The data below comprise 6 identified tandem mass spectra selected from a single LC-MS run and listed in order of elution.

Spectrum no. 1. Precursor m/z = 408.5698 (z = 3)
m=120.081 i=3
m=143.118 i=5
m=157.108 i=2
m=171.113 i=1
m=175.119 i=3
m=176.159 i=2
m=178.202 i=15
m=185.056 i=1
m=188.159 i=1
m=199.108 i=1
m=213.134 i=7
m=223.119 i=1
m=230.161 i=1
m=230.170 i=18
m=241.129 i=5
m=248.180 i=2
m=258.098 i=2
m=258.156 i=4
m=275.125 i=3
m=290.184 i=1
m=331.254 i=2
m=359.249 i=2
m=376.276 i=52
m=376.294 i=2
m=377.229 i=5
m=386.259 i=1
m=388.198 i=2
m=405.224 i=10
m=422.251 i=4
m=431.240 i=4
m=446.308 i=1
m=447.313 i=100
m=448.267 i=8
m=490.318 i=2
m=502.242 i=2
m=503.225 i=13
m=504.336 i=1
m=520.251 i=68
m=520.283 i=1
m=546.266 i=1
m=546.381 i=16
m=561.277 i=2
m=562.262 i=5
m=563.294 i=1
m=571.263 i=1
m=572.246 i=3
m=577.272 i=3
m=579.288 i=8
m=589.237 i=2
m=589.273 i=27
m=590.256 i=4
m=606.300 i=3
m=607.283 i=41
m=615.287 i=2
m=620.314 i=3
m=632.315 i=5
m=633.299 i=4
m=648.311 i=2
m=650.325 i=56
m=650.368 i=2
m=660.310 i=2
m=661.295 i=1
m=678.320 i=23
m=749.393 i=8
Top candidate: RTFDSAVAK[TMT6plex] (confident)
Explained intensity: 80%; Order taken from the database: R1-T2
Peak annotations: 376.276 (y1); 447.313 (y2); 546.381 (y3); 258.156 (b2); 405.224 (b3); 520.251 (b4); 607.283 (b5); 678.320 (b6); 359.249 (y1-NH3); 241.129 (b2-NH3); 388.198 (b3-NH3); 502.242 (b4-H2O); 503.225 (b4-NH3); 589.273 (b5-H2O); 590.256 (b5-NH3); 660.310 (b6-H2O); 661.295 (b6-NH3); 230.161 (a2); 377.229 (a3); 579.288 (a5); 650.325 (a6); 143.118 (int(AV-CO)); 171.113 (int(AV)); 120.081 (Imm-F); 230.170 (intact tag)

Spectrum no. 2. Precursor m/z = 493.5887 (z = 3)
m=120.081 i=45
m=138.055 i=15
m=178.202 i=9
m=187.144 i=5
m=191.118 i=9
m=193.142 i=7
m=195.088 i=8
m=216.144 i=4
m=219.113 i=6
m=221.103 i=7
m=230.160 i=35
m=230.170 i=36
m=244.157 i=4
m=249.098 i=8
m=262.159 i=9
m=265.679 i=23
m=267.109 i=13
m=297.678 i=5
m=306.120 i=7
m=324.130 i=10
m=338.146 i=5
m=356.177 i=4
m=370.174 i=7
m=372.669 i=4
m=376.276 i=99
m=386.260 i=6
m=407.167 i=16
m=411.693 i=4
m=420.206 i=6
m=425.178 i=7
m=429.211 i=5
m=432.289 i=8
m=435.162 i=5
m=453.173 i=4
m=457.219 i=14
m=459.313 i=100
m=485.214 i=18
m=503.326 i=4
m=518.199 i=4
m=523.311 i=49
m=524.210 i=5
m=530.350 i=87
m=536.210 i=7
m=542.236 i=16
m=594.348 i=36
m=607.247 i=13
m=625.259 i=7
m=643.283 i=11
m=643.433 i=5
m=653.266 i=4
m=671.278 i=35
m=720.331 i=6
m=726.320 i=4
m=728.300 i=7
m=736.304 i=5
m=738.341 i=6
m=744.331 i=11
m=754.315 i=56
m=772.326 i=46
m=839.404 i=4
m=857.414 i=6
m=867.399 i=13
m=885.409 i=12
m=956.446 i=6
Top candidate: FAEHGETLAM[Oxidation]K[TMT6plex] (confident)
Explained intensity: 82%; Order taken from the database: F1-A2, E3-H4
Peak annotations: 376.276 (y1); 523.311 (y2); 262.159 (y2^2); 594.348 (y3); 297.678 (y3^2); 219.113 (b2); 485.214 (b4); 542.236 (b5); 671.278 (b6); 772.326 (b7); 885.409 (b8); 956.446 (b9); 459.313 (y2-CH4SO); 230.160 (y2-CH4SO^2); 530.350 (y3-CH4SO); 265.679 (y3-CH4SO^2); 643.433 (y4-CH4SO); 653.266 (b6-H2O); 754.315 (b7-H2O); 867.399 (b8-H2O); 191.118 (a2); 457.219 (a4); 643.283 (a6); 744.331 (a7); 857.414 (a8); 195.088 (int(HG)); 249.098 (int(EH-H2O)); 267.109 (int(EH)); 306.120 (int(EHG-H2O)); 324.130 (int(EHG)); 338.146 (int(AEH)); 425.178 (int(HGET)); 453.173 (int(EHGE)); 120.081 (Imm-F); 230.170 (intact tag)

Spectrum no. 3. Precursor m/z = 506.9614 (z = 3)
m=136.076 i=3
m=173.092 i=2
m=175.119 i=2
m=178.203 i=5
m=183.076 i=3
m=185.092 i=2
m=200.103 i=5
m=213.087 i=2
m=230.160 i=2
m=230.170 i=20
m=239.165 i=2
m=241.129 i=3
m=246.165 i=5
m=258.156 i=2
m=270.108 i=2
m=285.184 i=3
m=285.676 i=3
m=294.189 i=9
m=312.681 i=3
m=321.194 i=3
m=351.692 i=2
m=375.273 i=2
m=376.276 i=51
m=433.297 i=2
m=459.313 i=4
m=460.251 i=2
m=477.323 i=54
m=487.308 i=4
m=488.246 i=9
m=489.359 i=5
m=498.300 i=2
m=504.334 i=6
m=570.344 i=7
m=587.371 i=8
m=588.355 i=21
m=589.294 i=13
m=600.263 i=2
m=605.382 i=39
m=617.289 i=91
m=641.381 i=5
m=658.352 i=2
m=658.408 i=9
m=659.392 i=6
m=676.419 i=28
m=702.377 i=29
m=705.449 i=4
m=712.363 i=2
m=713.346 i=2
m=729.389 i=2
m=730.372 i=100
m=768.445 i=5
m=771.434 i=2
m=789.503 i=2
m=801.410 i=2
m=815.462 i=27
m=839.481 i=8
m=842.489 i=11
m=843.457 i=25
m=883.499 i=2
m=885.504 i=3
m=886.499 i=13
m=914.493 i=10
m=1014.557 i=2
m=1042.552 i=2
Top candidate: TRTEELIAQTK[TMT6plex] (confident)
Explained intensity: 84%; Order taken from the database: T1-R2, T3-E4
Peak annotations: 376.276 (y1); 477.323 (y2); 239.165 (y2^2); 605.382 (y3); 676.419 (y4); 789.503 (y5); 258.156 (b2); 488.246 (b4); 617.289 (b5); 730.372 (b6); 843.457 (b7); 914.493 (b8); 1042.552 (b9); 459.313 (y2-H2O); 587.371 (y3-H2O); 588.355 (y3-NH3); 294.189 (y3-H2O^2); 658.408 (y4-H2O); 659.392 (y4-NH3); 241.129 (b2-NH3); 600.263 (b5-NH3); 712.363 (b6-H2O); 713.346 (b6-NH3); 230.160 (a2); 460.251 (a4); 589.294 (a5); 702.377 (a6); 815.462 (a7); 886.499 (a8); 1014.557 (a9); 200.103 (int(AQ)); 230.170 (intact tag)

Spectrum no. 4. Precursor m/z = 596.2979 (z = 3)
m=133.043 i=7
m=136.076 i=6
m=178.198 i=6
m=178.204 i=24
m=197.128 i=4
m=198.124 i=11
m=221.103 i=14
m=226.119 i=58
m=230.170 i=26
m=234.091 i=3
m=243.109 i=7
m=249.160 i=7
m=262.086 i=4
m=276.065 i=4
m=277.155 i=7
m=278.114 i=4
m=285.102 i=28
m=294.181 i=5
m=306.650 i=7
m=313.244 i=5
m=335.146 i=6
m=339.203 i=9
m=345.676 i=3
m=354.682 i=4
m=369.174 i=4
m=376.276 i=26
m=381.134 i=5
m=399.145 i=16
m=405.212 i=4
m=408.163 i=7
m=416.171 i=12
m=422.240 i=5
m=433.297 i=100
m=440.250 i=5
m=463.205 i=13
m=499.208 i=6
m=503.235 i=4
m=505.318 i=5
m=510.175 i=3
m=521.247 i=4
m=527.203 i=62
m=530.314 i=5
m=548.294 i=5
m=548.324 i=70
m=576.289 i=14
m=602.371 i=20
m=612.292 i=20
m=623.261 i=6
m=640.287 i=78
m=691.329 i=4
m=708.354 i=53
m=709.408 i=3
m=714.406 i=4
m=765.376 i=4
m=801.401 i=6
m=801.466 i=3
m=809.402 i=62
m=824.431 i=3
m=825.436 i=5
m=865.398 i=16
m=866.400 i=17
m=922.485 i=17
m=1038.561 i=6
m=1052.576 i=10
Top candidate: M[Oxidation]HNQIPQITC[Carbamidomethyl]DGK[TMT6plex] (confident)
Explained intensity: 82%; Order taken from the database: M1-H2
Peak annotations: 376.276 (y1); 433.297 (y2); 548.324 (y3); 708.354 (y4); 354.682 (y4^2); 809.402 (y5); 922.485 (y6); 285.102 (b2); 399.145 (b3); 527.203 (b4); 640.287 (b5); 369.174 (b6^2); 865.398 (b7); 530.314 (y3-H2O); 691.329 (y4-NH3); 345.676 (y4-H2O^2); 221.103 (b2-CH4SO); 335.146 (b3-CH4SO); 381.134 (b3-H2O); 463.205 (b4-CH4SO); 510.175 (b4-NH3); 576.289 (b5-CH4SO); 623.261 (b5-NH3); 801.401 (b7-CH4SO); 499.208 (a4); 612.292 (a5); 198.124 (int(PQ-CO)); 226.119 (int(PQ)); 234.091 (int(TC[Carbamidomethyl]-CO)); 243.109 (int(NQ)); 262.086 (int(TC[Carbamidomethyl])); 276.065 (int(C[Carbamidomethyl]D)); 339.203 (int(QIP)); 440.250 (int(PQIT)); 133.043 (Imm-C(cam)); 230.170 (intact tag); 866.400 (b7 isotope)

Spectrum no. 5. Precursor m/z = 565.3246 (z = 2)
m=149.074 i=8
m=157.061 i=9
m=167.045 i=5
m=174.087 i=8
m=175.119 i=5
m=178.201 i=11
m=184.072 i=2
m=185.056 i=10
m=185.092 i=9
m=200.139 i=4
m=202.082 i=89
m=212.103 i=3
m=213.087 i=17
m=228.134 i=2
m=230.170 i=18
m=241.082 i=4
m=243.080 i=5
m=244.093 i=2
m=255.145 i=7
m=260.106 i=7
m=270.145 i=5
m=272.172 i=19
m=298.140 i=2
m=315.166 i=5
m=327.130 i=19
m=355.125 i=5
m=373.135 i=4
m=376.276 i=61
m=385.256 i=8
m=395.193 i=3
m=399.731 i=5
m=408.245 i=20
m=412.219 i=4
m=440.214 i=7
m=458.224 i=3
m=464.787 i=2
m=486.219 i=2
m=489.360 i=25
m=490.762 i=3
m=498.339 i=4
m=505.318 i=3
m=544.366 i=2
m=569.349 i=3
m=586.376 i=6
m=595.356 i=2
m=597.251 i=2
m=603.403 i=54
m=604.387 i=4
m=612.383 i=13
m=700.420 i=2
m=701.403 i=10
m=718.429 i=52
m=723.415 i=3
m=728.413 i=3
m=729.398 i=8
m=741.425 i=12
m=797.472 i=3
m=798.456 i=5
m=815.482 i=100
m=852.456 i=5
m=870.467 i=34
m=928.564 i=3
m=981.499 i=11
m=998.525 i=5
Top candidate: SNLPDNLK[TMT6plex] (confident)
Explained intensity: 70%; Order taken from the database: S1-N2
Peak annotations: 376.276 (y1); 489.360 (y2); 603.403 (y3); 718.429 (y4); 815.482 (y5); 408.245 (y5^2); 928.564 (y6); 464.787 (y6^2); 202.082 (b2); 315.166 (b3); 412.219 (b4); 586.376 (y3-NH3); 700.420 (y4-H2O); 701.403 (y4-NH3); 797.472 (y5-H2O); 798.456 (y5-NH3); 399.731 (y5-NH3^2); 184.072 (b2-H2O); 185.056 (b2-NH3); 298.140 (b3-NH3); 395.193 (b4-NH3); 174.087 (a2); 185.092 (int(PD-CO)); 200.139 (int(NL-CO)); 213.087 (int(PD)); 228.134 (int(NL)); 327.130 (int(PDN)); 440.214 (int(NLPD)); 230.170 (intact tag)

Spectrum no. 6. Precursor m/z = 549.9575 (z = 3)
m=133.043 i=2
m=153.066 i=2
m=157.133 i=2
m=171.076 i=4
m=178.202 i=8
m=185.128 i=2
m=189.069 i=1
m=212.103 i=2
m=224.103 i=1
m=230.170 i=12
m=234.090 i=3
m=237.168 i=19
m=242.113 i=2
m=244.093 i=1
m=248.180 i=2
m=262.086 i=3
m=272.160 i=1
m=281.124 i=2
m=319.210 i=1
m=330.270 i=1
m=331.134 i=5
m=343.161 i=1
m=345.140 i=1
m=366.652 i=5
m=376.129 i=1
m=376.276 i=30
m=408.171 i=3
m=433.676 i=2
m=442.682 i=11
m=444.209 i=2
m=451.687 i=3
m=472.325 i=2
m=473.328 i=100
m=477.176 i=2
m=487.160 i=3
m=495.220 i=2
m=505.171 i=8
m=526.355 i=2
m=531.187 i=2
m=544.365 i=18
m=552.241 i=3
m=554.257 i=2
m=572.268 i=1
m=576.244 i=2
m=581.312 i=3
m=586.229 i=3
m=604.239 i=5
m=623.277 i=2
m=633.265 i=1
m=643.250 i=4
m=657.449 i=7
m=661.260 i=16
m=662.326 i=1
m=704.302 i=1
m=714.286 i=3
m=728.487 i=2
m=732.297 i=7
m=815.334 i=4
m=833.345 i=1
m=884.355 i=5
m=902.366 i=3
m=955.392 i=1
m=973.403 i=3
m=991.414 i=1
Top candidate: C[Carbamidomethyl]TGGEVGATSALAPK[TMT6plex] (confident)
Explained intensity: 78%; Order taken from the database: C1-T2
Peak annotations: 376.276 (y1); 473.328 (y2); 237.168 (y2^2); 544.365 (y3); 657.449 (y4); 728.487 (y5); 262.086 (b2); 376.129 (b4); 505.171 (b5); 604.239 (b6); 661.260 (b7); 732.297 (b8); 833.345 (b9); 991.414 (b11); 526.355 (y3-H2O); 487.160 (b5-H2O); 586.229 (b6-H2O); 643.250 (b7-H2O); 714.286 (b8-H2O); 815.334 (b9-H2O); 902.366 (b10-H2O); 973.403 (b11-H2O); 133.043 (a1); 234.090 (a2); 477.176 (a5); 576.244 (a6); 633.265 (a7); 704.302 (a8); 157.133 (int(AL-CO)); 185.128 (int(AL)); 244.093 (int(GGE)); 272.160 (int(SAL)); 343.161 (int(GGEV)); 345.140 (int(TGGE)); 230.170 (intact tag)

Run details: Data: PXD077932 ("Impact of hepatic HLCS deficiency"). Species of origin: Mus musculus. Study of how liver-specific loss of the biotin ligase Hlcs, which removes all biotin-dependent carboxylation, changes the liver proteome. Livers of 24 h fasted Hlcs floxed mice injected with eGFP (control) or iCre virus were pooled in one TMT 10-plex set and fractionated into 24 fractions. Proteolysis was carried out with trypsin. Spectra were recorded on Orbitrap Fusion Lumos using HCD fragmentation.